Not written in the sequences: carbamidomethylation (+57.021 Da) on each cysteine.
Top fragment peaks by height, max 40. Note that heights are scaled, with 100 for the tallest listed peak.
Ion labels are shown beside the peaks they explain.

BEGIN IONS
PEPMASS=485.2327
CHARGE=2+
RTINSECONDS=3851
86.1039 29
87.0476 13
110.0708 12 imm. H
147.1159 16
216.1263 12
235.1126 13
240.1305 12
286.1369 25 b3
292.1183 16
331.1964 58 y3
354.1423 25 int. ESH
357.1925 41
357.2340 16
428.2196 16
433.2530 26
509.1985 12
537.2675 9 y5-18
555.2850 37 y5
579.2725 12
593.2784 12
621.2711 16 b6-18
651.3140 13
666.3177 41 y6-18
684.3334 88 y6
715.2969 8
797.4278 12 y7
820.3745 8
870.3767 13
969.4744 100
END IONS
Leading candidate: DGLESHPSK [very high, 98%]
Monoisotopic mass: 968.4563 Da
Precursor mass error: -5.6 ppm
Cleavages seen: 4 of 8

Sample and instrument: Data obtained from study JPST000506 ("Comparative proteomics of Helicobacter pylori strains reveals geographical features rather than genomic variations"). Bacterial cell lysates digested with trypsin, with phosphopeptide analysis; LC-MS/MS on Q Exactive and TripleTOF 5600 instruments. Conditions of this sample: organism: Helicobacter pylori. Digested with trypsin.